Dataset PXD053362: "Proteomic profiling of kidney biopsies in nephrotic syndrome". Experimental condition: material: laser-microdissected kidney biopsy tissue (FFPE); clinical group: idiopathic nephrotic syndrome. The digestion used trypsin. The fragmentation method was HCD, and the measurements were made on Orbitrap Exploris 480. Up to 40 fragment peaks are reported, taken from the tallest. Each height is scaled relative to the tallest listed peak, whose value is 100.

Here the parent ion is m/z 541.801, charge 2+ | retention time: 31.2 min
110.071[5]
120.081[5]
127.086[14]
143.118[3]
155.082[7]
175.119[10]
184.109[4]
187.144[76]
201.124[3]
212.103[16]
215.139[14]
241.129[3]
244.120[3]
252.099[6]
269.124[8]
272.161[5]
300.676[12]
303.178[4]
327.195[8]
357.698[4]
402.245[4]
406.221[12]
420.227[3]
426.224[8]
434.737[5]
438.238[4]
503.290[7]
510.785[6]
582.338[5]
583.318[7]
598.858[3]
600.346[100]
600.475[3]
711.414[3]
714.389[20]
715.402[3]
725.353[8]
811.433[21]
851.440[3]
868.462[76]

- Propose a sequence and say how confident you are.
  1. TLGPNPTVQR (99%)

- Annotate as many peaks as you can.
  175.119 y1 | 303.178 y2 | 402.245 y3 | 503.290 y4 | 600.346 y5 | 300.676 y5++ | 714.389 y6 | 357.698 y6++ | 811.433 y7 | 406.221 y7++ | 868.462 y8 | 434.737 y8++ | 215.139 b2 | 272.161 b3 | 582.338 y5-H2O | 583.318 y5-NH3 | 851.440 y8-NH3 | 426.224 y8-NH3++ | 187.144 a2 | 127.086 int GP-CO | 155.082 int GP | 184.109 int PN-CO | 201.124 int TV | 212.103 int PN | 269.124 int GPN

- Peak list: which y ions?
  y1, y2, y3, y4, y5, y6, y7 and y8.

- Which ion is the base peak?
  The ion at m/z 600.346 is y5, corresponding to the last 5 residues (PTVQR), charge 1+.

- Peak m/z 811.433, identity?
  Ion y7 is the peak at m/z 811.433: the last 7 residues (PNPTVQR), charge 1+.

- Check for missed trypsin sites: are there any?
  Zero missed sites.